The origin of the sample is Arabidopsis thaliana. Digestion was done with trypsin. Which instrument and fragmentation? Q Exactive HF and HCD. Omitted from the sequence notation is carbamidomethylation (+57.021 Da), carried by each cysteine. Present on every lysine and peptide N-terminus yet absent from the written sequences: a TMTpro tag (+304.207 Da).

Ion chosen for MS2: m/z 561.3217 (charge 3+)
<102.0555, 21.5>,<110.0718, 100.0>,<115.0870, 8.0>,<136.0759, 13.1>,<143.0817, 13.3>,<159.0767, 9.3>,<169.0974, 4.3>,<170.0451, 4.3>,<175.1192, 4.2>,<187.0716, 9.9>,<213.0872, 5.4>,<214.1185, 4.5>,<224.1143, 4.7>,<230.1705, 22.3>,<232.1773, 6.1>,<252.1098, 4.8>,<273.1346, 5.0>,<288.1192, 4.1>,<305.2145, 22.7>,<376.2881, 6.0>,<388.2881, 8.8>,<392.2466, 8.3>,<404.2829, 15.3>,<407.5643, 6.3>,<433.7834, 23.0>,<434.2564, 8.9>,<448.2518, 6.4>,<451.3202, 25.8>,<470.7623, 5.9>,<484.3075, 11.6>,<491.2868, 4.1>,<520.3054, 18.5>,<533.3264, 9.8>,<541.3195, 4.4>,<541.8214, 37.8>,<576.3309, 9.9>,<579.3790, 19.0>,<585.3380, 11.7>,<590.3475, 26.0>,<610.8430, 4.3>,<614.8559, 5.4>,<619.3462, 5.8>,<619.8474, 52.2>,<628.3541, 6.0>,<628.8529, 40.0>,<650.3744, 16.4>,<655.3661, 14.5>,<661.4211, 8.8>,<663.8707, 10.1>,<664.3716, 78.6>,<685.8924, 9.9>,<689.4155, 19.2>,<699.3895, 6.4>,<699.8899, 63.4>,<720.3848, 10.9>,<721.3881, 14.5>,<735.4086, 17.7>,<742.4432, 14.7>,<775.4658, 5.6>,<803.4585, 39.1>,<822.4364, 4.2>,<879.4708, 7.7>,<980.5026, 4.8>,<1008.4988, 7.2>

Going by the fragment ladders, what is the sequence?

The neutral mass is 1680.943 Da for the 3+ precursor at m/z 561.3217.

Series: y; read from: C-terminus; start: water plus a proton (19.018):
y1 451.3202: +432.3024 = K(+304.21)
y2 579.3790: +128.0588 = Q
y3 742.4432: +163.0642 = Y
Whole peptide (MH+) minus the last y ion: 939.51 = a stretch that the mass alone does not identify

From the N-terminus, the b series, with one proton (1.007) as its origin:
b1 404.2829: +403.2756 = V with the terminal +304.21
b2 533.3264: +129.0435 = E
b3 590.3475: +57.0211 = G
b4 689.4155: +99.0680 = V
b5 803.4585: +114.0430 = N

Across the two ladders, b 803.4585 to the complement of y 742.4432: 137.06 = H

Match: VEGVNHYQK, calculated mass 1680.944 Da.

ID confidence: very strong
Annotated peaks:
ion	m/z
Imm-E	102.0555
Imm-H	110.0718
Imm-Y	136.0759
intact tag	305.2145
a1	376.2881
b1	404.2829
y1	451.3202
b6²⁺	470.7623
b2	533.3264
y2	579.3790
b3	590.3475
a4	661.4211
b4	689.4155
y3	742.4432
a5	775.4658
b5	803.4585